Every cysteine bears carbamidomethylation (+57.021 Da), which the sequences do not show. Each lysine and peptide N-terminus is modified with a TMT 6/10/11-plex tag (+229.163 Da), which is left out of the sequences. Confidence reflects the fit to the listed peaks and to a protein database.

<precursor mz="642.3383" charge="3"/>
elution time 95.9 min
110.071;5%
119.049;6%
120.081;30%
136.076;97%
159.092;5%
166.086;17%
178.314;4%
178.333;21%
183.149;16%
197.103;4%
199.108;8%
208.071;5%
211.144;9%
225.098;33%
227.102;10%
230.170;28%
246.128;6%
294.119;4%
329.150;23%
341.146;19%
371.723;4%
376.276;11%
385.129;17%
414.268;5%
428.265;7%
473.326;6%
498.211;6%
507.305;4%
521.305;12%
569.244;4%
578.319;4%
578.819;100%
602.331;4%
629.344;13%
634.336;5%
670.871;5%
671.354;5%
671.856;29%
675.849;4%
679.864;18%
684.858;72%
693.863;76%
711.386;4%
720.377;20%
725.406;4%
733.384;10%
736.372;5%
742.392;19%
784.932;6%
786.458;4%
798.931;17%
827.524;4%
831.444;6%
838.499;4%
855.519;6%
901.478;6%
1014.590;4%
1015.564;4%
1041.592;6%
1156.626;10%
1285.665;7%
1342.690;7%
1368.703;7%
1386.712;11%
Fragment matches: 166.086 (y1 +F), 329.150 (y2 +Y), 371.723 (b4++), 855.519 (b5 +I), 428.265 (b5++), 1041.592 (b6 +W), 521.305 (b6++), 1156.626 (b7 +D), 578.819 (b7++), 1285.665 (b8 +E), 1386.712 (b9 +T), 693.863 (b9++), 742.392 (b10++ +P), 798.931 (b11++ +L), 725.406 (b4-NH3), 838.499 (b5-NH3), 634.336 (b8-H2O++), 1368.703 (b9-H2O), 684.858 (b9-H2O++), 733.384 (b10-H2O++), 827.524 (a5), 183.149 (internal PL-CO), 199.108 (internal TP), 211.144 (internal PL), 120.081 (immonium F), 136.076 (immonium Y), 159.092 (immonium W), 230.170 (cleaved tag)
Best match: RLENIWDETPLYF, probability 99%
Mods: only the fixed ones
Molecular formula: C88[13C]4H134N19[15N]O25
Calculated monoisotopic mass: 1923.9934 Da
Matched intensity: 66%
Bonds covered: 9 of 12
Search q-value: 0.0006
Protein's organism: Homo sapiens
Observed mass: 1923.993 Da
Specificity: one end was not made by the enzyme
Order not shown by the fragments: R1-N4

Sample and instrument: This one is from Homo sapiens. Digestion protease: trypsin. Instrument: Orbitrap Fusion Lumos, HCD.